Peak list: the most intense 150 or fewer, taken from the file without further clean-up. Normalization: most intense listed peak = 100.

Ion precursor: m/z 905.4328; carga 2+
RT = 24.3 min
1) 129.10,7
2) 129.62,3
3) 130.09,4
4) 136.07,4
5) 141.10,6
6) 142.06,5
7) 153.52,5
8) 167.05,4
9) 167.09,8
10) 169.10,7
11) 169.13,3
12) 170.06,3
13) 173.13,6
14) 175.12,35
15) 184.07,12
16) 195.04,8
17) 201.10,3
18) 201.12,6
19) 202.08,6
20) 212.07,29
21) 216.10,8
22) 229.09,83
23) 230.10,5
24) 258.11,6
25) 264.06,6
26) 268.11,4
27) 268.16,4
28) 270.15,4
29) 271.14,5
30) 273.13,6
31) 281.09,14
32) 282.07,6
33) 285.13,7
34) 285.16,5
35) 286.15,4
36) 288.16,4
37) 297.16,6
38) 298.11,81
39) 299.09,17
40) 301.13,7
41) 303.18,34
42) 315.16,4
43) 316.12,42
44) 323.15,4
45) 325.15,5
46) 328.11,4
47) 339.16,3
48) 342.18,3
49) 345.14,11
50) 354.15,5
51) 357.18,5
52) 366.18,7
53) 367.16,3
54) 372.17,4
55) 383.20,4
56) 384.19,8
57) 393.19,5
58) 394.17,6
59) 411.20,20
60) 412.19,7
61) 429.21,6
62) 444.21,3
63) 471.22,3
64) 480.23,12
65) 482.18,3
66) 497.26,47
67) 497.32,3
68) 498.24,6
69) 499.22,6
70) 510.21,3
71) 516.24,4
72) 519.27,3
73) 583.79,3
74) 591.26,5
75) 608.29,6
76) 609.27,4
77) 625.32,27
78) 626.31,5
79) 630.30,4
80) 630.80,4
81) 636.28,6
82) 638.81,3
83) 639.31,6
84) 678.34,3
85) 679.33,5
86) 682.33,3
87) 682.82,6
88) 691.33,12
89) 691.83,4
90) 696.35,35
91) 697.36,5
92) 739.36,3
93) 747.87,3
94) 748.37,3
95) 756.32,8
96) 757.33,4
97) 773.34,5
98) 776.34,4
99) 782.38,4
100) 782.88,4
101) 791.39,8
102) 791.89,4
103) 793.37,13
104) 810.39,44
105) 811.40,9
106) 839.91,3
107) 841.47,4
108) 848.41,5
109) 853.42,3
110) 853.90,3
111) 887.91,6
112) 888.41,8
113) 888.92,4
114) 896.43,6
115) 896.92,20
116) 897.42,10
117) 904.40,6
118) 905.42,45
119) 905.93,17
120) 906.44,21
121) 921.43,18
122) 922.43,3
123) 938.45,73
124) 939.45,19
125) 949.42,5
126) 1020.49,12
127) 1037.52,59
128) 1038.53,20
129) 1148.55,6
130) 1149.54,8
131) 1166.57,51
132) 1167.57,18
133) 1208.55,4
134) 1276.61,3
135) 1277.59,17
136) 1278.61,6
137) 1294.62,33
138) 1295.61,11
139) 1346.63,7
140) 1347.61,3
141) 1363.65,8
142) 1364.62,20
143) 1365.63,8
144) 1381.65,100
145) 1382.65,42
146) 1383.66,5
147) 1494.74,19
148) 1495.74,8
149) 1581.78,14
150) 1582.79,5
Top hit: NNSLSQEVQNAQH[Carbamidomethyl]QR, probable, 90%
PTMs: carbamidomethylation on H13; Mass error: -0.2 ppm; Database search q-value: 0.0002
Interpreted peaks:
1381.65  y11
229.09  b2
298.11  b3-H2O
938.45  y7
1037.52  y8
1166.57  y9
497.26  y3
810.39  y6
316.12  b3
1382.65  y11 M+1
696.35  y5
175.12  y1
303.18  y2
1294.62  y10
212.07  b2-NH3
625.32  y4
411.20  b4-H2O
1038.53  y8 M+1
1364.62  y11-NH3
896.92  parent-NH3(2+)
939.45  y7 M+1
1494.74  y12
1167.57  y9 M+1
921.43  y7-NH3
1277.59  y10-NH3
299.09  b3-NH3
1581.78  y13
793.37  y6-NH3
184.07  int NS-H2O
691.33  y11(2+)
480.23  y3-NH3
1020.49  y8-NH3
345.14  int SQE
897.42  parent-NH3(2+) M+1
811.40  y6 M+1
791.39  y13(2+)
756.32  b7-NH3
216.10  int SQ
1149.54  y9-NH3
1495.74  y12 M+1
1365.63  y11-NH3 M+1
1363.65  y11-H2O
173.13  int SL-CO
608.29  y4-NH3
499.22  b5-NH3
1278.61  y10-NH3 M+1
202.08  int NS
1148.55  y9-H2O
639.31  y10-NH3(2+)
201.12  int SL
258.11  int QE
429.21  b4
297.16  int NSL-H2O
896.43  parent-H2O(2+)
682.82  y11-NH3(2+)
230.10  b2 M+1
848.41  y14(2+)
773.34  b7
626.31  y4 M+1
357.18  int QEV
697.36  y5 M+1
1383.66  y11 M+2
285.16  y2-H2O
1582.79  y13 M+1
323.15  int QH[Carbamidomethyl]
315.16  int NSL
270.15  int SLS-H2O
782.88  y13-H2O(2+) M+1
791.89  y13(2+) M+1
288.16  int SLS
691.83  y11(2+) M+1
516.24  b5
782.38  y13-H2O(2+)
286.15  y2-NH3
1276.61  y10-H2O
471.22  int EVQN
748.37  y12(2+) M+1
747.87  y12(2+)
922.43  y7-NH3 M+1
339.16  int QEV-H2O
444.21  int SQEV
342.18  int VQN
638.81  y10-H2O(2+)
739.36  y12-NH3(2+)
201.10  a2
583.79  y9(2+)
682.33  y11-H2O(2+)
519.27  y8(2+)

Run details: The sample material stems from Escherichia coli. The digesting enzyme was trypsin. The spectra come from Q Exactive, and fragmentation was by HCD.